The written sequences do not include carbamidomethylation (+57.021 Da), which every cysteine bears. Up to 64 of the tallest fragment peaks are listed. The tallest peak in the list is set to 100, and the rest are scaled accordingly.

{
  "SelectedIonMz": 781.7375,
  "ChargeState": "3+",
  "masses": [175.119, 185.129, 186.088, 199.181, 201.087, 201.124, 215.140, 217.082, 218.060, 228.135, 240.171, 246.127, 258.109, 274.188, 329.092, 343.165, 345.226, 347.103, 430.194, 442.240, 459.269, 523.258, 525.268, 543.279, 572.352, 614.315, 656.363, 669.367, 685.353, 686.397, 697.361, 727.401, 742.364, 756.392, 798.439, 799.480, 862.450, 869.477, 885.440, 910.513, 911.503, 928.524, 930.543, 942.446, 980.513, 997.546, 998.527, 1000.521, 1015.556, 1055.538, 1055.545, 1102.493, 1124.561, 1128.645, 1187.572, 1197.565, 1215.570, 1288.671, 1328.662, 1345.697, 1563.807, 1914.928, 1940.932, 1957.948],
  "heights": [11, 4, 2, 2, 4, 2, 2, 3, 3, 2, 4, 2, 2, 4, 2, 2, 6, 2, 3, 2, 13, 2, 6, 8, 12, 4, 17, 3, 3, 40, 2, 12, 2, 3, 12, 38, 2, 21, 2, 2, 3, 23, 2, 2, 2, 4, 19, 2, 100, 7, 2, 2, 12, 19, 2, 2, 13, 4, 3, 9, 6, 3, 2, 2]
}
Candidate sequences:
1. ADDKLIAAAEGCISELNLNAVR - 0.99
Modified residues: only the fixed ones
Chemical formula: C98H167N29O35S
Mass error: +0.3 ppm
Share of listed intensity explained: 87%
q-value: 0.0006
Protein: 5'-methylthioadenosine/S-adenosylhomocysteine nucleosidase (mtnN, A0A7H8U8Y4)
Measured neutral mass: 2342.191 Da
Order not shown by the fragments: A1-K4
Peak annotations:
1015.556: y(9)+
686.397: y(6)+
799.480: y(7)+
928.524: y(8)+
869.477: b(9)+
998.527: b(10)+
1128.645: y(10)+
656.363: b(6)+
1215.570: b(12)+
459.269: y(4)+
572.352: y(5)+
727.401: b(7)+
798.439: b(8)+
175.119: y(1)+
1345.697: y(12)+
543.279: b(5)+
1055.538: b(11)+
345.226: y(3)+
525.268: b(5)-H2O+
274.188: y(2)+
185.129: internal IA
1288.671: y(11)+
201.087: internal AE
997.546: y(9)-H2O+
218.060: internal GC
217.082: internal SE
1328.662: b(13)+
911.503: y(8)-NH3+
669.367: y(6)-NH3+
430.194: b(4)+
347.103: internal EGC
980.513: b(10)-H2O+
442.240: y(4)-NH3+
1187.572: a(12)+
329.092: internal EGC-H2O
228.135: internal LN
258.109: internal AEG
343.165: internal AAAE
910.513: y(8)-H2O+
186.088: internal NA
201.124: internal IS
1197.565: b(12)-H2O+

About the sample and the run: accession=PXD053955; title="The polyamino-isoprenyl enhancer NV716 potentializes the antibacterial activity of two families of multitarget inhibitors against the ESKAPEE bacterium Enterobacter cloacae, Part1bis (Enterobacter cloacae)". Material from Enterobacter cloacae was analysed. Experimental condition: strain: ATCC 23355; material: cell lysate; extract: streptavidin enrichment of click-labelled proteins. The protease used was trypsin. Measurements were performed with Q Exactive Plus as the instrument. Processing: isotope clusters collapsed and converted to charge 1; other peaks left as measured.